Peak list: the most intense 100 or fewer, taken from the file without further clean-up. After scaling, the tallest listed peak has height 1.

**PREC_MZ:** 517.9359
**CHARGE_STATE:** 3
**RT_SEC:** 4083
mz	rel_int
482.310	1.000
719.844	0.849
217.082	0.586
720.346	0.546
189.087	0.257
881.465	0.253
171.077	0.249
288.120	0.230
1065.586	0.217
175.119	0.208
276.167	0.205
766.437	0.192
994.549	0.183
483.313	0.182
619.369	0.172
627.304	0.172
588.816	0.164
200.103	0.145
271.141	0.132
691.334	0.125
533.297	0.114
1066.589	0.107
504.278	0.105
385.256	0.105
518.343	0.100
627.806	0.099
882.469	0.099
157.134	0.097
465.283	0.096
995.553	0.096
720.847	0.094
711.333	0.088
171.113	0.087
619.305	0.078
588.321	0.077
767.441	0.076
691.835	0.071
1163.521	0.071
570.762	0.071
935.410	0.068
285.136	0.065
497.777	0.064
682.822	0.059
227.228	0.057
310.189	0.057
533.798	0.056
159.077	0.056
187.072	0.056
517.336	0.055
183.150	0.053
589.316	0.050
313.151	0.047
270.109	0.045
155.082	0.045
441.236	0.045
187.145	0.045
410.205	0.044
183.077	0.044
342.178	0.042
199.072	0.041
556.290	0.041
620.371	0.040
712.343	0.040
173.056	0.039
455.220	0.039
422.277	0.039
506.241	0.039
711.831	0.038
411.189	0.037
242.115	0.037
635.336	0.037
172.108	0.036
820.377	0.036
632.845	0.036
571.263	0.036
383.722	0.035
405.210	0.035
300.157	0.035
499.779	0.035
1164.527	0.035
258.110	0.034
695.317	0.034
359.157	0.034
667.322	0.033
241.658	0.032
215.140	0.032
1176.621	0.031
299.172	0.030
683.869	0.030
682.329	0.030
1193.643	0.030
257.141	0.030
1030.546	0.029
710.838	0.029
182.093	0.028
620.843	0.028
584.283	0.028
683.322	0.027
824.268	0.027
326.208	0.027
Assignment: TDAAQALDFHPPLR - 99%
Modifications: none; Calculated mass: 1550.7841 Da; Precursor mass error: +1.1 ppm; Explained intensity: 55%; Cleavages seen: 11 of 13; Taxon: Danio rerio
Fragment assignments:
| m/z | ion |
|---|---|
| 159.077 | internal-DA-CO |
| 172.108 | internal-AQ-CO |
| 175.119 | y1 |
| 187.072 | internal-DA |
| 189.087 | a2 |
| 199.072 | b2-H2O |
| 200.103 | internal-AQ |
| 217.082 | b2 |
| 241.658 | y4²⁺ |
| 257.141 | internal-FH-CO |
| 258.110 | internal-DAA |
| 270.109 | b3-H2O |
| 271.141 | internal-AAQ |
| 285.136 | internal-FH |
| 288.120 | b3 |
| 300.157 | internal-ALD |
| 310.189 | y5²⁺ |
| 342.178 | internal-AAQA |
| 359.157 | b4 |
| 383.722 | y6²⁺ |
| 385.256 | y3 |
| 441.236 | y7²⁺ |
| 465.283 | y4-NH3 |
| 482.310 | y4 |
| 483.313 | y4 M+1 |
| 497.777 | y8²⁺ |
| 533.297 | y9²⁺ |
| 533.798 | y9²⁺ M+1 |
| 588.321 | y10-H2O²⁺ |
| 588.816 | y10-NH3²⁺ |
| 589.316 | y10-NH3²⁺ M+1 |
| 619.369 | y5 |
| 620.371 | y5 M+1 |
| 632.845 | y11²⁺ |
| 766.437 | y6 |
| 767.441 | y6 M+1 |
| 881.465 | y7 |
| 882.469 | y7 M+1 |
| 994.549 | y8 |
| 995.553 | y8 M+1 |
| 1065.586 | y9 |
| 1066.589 | y9 M+1 |
| 1176.621 | y10-NH3 |
| 1193.643 | y10 |

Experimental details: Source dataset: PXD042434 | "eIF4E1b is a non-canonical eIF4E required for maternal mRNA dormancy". The sample was prepared from Danio rerio. Cleaved with trypsin. Fragmentation method: HCD.